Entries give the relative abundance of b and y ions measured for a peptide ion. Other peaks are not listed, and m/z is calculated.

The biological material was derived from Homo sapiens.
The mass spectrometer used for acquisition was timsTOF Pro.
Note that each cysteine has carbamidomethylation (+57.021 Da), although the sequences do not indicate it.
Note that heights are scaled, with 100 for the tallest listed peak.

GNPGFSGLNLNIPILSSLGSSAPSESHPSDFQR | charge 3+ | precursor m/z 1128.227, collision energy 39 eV
269.124	62	b3
303.178	12	y2
326.146	48	b4
450.246	20	y3
473.214	84	b5
560.246	80	b6
565.273	41	y4
617.268	10	b7
643.792	20	y11++
652.305	31	y5
679.310	36	y12++
722.826	46	y13++
730.352	8	b8
749.358	65	y6
766.342	33	y14++
794.853	100	y15++
844.395	15	b9
851.395	28	y16++
886.417	36	y7
894.911	34	y17++
938.427	38	y18++
957.479	15	b10
973.449	24	y8
994.969	17	y19++
1071.522	9	b11
1100.037	30	y21++
1156.579	34	y22++
1184.606	32	b12
1213.601	27	y23++
1270.143	20	y24++
1286.576	34	y11
1327.164	23	y25++
1412.217	19	y27++
1455.733	24	y28++
1529.267	9	y29++

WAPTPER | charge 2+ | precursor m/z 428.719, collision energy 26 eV
304.162	21	y2
401.214	50	y3
502.262	76	y4
599.315	100	y5
670.352	34	y6
682.320	4	b6

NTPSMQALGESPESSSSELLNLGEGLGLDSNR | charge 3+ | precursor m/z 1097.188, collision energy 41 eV
376.194	46	y3
491.221	70	y4
509.252	41	y10++
531.223	29	b5
604.305	54	y5
622.815	38	y12++
659.282	100	b6
661.326	93	y6
679.357	54	y13++
730.319	72	b7
735.899	47	y14++
774.410	41	y7
831.432	31	y8
843.403	25	b8
843.936	20	y16++
930.969	66	y18++
960.474	42	y9
1017.496	38	y10
1029.467	38	b10
1087.532	51	y21++
1116.499	11	b11
1130.580	35	y11
1195.570	53	y23++
1213.552	42	b12
1224.080	50	y24++
1244.623	25	y12
1342.594	31	b13
1357.707	33	y13

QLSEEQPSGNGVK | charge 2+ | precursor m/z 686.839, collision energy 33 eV
242.150	60	b2
329.182	100	b3
417.246	48	y4
458.225	30	b4
474.267	60	y5
561.299	40	y6
587.267	52	b5
658.352	56	y7
715.326	23	b6
786.410	39	y8
915.453	46	y9
1044.496	32	y10
1131.528	42	y11

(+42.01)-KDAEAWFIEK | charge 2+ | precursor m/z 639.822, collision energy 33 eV
286.140	65	b2
357.177	56	b3
486.219	43	b4
557.257	69	b5
793.424	39	y6
922.467	78	y7
993.504	100	y8
1108.531	43	y9

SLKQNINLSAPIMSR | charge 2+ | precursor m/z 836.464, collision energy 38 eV
393.191	62	y3
457.277	55	b4
571.320	62	b5
603.328	55	y5
674.365	51	y6
684.404	58	b6
761.397	33	y7
798.447	42	b7
874.482	66	y8
911.531	57	b8
988.524	100	y9
1069.600	66	b10
1101.609	38	y10
1215.651	85	y11
1279.737	11	b12
1343.710	43	y12

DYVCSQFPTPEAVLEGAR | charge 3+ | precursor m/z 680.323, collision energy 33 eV
279.098	99	b2
378.166	44	b3
432.220	68	y4
471.256	82	y9++
538.197	91	b4
545.304	97	y5
570.306	70	y11++
625.229	63	b5
643.841	94	y12++
644.373	62	y6
715.410	39	y7
753.287	45	b6
844.452	45	y8
900.356	43	b7
941.505	100	y9
1042.553	55	y10
1139.605	51	y11

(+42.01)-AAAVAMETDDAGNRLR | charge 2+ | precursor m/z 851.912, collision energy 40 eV
256.129	79	b3
288.203	77	y2
355.198	58	b4
426.235	66	b5
444.304	100	y3
557.275	43	b6
686.318	28	b7
686.406	55	y6
801.433	38	y7
916.460	35	y8
1017.419	25	b10
1146.550	6	y10

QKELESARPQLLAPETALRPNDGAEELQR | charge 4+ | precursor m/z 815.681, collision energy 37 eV
386.203	96	b3
416.262	60	y3
564.768	49	y10++
584.309	18	b10++
734.879	50	y13++
785.403	100	y14++
802.405	33	y7
849.924	43	y15++
898.450	74	y16++
933.969	70	y17++